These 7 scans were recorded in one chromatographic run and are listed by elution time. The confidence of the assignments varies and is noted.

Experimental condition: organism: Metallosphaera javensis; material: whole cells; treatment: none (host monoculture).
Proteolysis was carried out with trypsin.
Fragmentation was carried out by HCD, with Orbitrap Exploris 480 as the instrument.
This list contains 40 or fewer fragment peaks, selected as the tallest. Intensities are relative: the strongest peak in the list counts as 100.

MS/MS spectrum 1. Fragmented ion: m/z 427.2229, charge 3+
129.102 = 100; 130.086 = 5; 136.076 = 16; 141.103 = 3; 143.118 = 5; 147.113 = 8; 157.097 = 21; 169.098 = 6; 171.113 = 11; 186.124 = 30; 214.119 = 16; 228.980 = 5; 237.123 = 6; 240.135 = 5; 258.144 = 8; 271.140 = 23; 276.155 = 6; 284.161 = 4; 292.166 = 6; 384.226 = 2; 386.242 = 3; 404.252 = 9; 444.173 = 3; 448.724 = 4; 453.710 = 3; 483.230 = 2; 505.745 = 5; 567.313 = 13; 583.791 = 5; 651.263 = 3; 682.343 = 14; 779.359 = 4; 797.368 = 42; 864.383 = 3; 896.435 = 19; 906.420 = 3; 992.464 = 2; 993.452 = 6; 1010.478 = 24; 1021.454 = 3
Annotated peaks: y1-H2O 129.102 | y1-NH3 130.086 | Imm-Y 136.076 | a2 143.118 | y1 147.113 | internal GV 157.097 | b2 171.113 | internal VN-CO 186.124 | internal VN 214.119 | y2-H2O 258.144 | internal GVN 271.140 | y2 276.155 | y4(2+) 284.161 | internal YK 292.166 | b4 384.226 | y3-H2O 386.242 | y3 404.252 | internal NVDD 444.173 | y7(2+) 448.724 | y8(2+) 505.745 | y4 567.313 | y10(2+) 583.791 | y5 682.343 | y6-H2O 779.359 | y6 797.368 | y7 896.435 | y8-H2O 992.464 | y8-NH3 993.452 | y8 1010.478
Ranked matches:
- IGVNVDDYKEK (99%)
Precursor error: +1.0 ppm; Cleavages seen: 10 of 10; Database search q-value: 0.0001

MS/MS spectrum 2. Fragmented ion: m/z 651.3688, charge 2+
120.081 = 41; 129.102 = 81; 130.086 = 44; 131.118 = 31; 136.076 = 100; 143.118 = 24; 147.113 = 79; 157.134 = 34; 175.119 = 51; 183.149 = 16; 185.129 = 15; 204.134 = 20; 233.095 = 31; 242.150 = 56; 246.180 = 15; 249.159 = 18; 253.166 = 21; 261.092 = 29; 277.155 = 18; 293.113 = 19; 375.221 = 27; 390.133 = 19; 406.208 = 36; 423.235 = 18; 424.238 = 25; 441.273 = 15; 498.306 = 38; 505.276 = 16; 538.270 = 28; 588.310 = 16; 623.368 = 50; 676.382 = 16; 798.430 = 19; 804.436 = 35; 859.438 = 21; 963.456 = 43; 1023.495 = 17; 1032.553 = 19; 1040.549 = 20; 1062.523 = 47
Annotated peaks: Imm-Y 136.076 | y1 175.119 | b2-NH3 253.166 | b4 498.306 | y5 676.382 | y6 804.436 | y8 1032.553
Ranked matches:
- LRLDQPLYQR (90%)
Precursor error: -1.6 ppm; Cleavages seen: 4 of 9; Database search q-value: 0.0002

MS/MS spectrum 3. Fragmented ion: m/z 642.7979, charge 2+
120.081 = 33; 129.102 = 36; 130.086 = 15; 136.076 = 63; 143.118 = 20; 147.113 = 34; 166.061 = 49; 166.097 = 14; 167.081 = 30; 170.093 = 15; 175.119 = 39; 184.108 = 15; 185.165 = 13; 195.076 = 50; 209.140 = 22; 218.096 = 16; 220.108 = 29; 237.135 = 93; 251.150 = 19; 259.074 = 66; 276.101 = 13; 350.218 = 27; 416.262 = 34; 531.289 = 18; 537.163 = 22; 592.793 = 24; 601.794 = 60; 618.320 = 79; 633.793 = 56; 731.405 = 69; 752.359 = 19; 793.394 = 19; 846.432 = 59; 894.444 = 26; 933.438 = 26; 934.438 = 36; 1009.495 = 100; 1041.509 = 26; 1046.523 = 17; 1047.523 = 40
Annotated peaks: Imm-Y 136.076 | y1 175.119 | b2-NH3 259.074 | b2 276.101 | y3 416.262 | y4 531.289 | b4-NH3 537.163 | y5 618.320 | prec-H2O(2+) 633.793 | y6 731.405 | y7 846.432 | y8 1009.495
Ranked matches:
- QM(ox)YDLSDQIR (99%)
Precursor error: -0.3 ppm; Cleavages seen: 7 of 9; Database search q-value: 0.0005

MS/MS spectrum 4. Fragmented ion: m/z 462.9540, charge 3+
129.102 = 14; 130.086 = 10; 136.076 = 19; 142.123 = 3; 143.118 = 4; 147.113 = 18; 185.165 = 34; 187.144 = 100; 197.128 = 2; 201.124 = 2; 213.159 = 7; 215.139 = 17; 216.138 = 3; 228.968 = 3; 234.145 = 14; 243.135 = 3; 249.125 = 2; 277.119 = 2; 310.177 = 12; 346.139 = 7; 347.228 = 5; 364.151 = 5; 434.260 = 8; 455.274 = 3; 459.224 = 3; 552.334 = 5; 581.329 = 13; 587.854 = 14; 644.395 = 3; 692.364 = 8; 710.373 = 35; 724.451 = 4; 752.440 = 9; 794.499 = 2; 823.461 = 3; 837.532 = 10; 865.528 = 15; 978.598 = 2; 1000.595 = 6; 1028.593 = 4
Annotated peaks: y1-H2O 129.102 | y1-NH3 130.086 | Imm-Y 136.076 | y1 147.113 | a2 185.165 | b2 213.159 | y2 310.177 | y10(2+) 552.334 | y11(2+) 587.854 | y12(2+) 644.395
Ranked matches:
- VIAGLGRPSLLYK (90%)
Precursor error: +0.5 ppm; Cleavages seen: 5 of 12; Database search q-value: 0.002

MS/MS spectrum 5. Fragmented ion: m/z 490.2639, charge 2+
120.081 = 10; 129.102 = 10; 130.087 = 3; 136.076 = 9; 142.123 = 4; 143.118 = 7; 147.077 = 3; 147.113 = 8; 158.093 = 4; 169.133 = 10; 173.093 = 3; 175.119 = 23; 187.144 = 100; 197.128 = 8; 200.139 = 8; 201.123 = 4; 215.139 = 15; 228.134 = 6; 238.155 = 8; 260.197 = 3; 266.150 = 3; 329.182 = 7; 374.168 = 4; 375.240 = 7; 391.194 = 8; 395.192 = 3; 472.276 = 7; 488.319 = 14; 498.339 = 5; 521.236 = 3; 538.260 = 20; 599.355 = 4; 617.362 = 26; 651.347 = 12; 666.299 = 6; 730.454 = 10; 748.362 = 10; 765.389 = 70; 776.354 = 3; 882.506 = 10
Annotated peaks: Imm-F 120.081 | y1-NH3 158.093 | y1 175.119 | a2 187.144 | b2-H2O 197.128 | internal IN-CO 200.139 | b2 215.139 | internal IN 228.134 | b3 329.182 | y3-NH3 374.168 | y3 391.194 | y4-NH3 521.236 | y4 538.260 | y5 651.347 | y6-NH3 748.362 | y6 765.389
Ranked matches:
- TINLFSER (99%)
Precursor error: -0.2 ppm; Cleavages seen: 5 of 7; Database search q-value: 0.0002

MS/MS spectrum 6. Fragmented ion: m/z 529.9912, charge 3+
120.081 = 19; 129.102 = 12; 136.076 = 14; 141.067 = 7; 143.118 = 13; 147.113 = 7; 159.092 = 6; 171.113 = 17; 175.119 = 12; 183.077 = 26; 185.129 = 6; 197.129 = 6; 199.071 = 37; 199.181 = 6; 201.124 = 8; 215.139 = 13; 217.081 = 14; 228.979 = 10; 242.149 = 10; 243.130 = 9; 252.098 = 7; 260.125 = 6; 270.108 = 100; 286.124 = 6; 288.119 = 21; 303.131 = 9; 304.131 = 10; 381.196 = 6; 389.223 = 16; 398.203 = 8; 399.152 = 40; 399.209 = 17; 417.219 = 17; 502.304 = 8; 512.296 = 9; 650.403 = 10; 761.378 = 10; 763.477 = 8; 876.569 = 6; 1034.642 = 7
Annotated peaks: Imm-Y 136.076 | a2 143.118 | b2 171.113 | y1 175.119 | b3 242.149 | y5 650.403 | y6 763.477 | y7 876.569 | y9 1034.642
Ranked matches:
- LGAGALASALIYALKR (90%)
Precursor error: +0.6 ppm; Cleavages seen: 7 of 15; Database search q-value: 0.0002

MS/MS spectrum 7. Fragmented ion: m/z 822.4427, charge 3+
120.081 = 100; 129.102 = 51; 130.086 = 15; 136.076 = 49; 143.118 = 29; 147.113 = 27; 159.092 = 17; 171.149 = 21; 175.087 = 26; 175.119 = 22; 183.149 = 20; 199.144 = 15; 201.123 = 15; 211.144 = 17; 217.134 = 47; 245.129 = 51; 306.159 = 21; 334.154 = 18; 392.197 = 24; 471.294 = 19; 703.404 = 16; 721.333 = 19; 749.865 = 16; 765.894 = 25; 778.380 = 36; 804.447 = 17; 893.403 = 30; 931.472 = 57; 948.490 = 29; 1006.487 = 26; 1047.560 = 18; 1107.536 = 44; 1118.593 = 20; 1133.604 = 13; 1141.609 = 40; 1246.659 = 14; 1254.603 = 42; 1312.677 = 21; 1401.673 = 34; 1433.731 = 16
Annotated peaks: y1-H2O 129.102 | y1-NH3 130.086 | Imm-Y 136.076 | y1 147.113 | y7 703.404 | y8 804.447 | b10 1118.593 | y11 1133.604
Ranked matches:
- IYASQNNTIITITDITGAEVISK (60%)
- none of these (40%)